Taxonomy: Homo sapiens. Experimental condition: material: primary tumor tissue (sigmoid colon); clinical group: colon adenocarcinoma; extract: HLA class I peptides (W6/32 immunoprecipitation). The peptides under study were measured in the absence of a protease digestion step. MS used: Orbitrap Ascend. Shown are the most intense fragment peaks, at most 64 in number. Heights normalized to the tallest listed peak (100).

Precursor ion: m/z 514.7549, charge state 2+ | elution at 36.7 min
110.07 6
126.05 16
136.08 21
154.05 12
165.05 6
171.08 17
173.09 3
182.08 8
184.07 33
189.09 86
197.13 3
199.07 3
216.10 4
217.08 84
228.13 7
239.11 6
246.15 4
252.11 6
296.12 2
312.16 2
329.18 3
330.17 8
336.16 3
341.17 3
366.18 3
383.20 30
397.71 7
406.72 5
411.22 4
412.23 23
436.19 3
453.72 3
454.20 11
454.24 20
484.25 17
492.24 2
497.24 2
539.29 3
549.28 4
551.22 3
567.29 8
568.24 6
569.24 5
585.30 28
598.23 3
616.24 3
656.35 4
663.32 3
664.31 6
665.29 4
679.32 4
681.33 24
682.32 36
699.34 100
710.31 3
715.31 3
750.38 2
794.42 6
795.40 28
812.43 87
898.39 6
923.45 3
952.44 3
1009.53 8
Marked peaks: imm. H (110.07) | a2 (189.09) | b2-H2O (199.07) | int. NT (216.10) | b2 (217.08) | y2-H2O (228.13) | int. TH (239.11) | y2 (246.15) | int. HN (252.11) | b3-H2O (312.16) | int. INT (329.18) | b3 (330.17) | y6-H2O++ (341.17) | y3-NH3 (366.18) | y3 (383.20) | y7-H2O++ (397.71) | y7++ (406.72) | int. NTTH (454.20) | y4 (484.25) | y5-H2O (567.29) | y5 (585.30) | y6-H2O (681.33) | y6-NH3 (682.32) | y6 (699.34) | y7-H2O (794.42) | y7-NH3 (795.40) | y7 (812.43) | y8-H2O (923.45)
Match: SEINTTHNL
P(correct): 0.99
Elemental formula: C42H69N13O17 | Calculated mass: 1027.4934 Da | Cleavages seen: 6 of 8 | Species: Homo sapiens | Observed mass: 1027.495 Da